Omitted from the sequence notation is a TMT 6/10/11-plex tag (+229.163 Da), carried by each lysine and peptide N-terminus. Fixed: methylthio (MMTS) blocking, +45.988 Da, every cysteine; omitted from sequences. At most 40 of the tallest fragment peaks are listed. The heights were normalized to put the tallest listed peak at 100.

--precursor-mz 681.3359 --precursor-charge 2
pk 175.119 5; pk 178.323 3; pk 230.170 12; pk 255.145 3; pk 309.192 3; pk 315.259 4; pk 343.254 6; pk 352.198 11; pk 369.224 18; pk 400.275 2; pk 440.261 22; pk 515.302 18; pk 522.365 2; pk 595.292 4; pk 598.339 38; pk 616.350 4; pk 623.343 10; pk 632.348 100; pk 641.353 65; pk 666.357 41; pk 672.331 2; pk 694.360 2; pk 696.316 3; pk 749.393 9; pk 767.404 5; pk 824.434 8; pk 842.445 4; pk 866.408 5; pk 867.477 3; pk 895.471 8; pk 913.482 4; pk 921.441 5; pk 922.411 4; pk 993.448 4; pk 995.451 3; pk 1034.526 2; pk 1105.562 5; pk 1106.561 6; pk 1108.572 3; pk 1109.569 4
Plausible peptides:
  LGDT(+79.97)PEAPPR (0.99)
PTMs: phosphorylation on T4
Precursor mass error: -1.3 ppm
Explained intensity: 70%
Bond coverage: 7 of 9
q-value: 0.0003
Protein match: EH domain-binding protein 1-like protein 1 (Ehbp1l1, Q99MS7)
Protein positions: 445-454
Protein's organism: Mus musculus
Observed mass: 1360.657 Da
Fragment assignments: y1+ = 175.119; intact tag = 230.170; y2-NH3+ = 255.145; a1+ = 315.259; b1+ = 343.254; y3-NH3+ = 352.198; y3+ = 369.224; b2+ = 400.275; y4+ = 440.261; b3+ = 515.302; b4-H3PO4+ = 598.339; precursor-H3PO4++ = 632.348; y6+ = 666.357; precursor-H2O++ = 672.331; b4+ = 696.316; y7-H3PO4+ = 749.393; b6-H3PO4+ = 824.434; b7-H3PO4+ = 895.471; y9-H3PO4+ = 921.441; b6+ = 922.411; b7+ = 993.448

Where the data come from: In terms of species, the sample is from Mus musculus. Sample conditions: strain: C57BL/6J; material: quadriceps muscle; extract: TiO2 phosphopeptide enrichment (acetyl-lysine flow-through); sex: female; mixed groups: young, aged, aged + Corylin, pooled reference. Protease for the digest: trypsin. The instrument in this experiment was Orbitrap Fusion Lumos.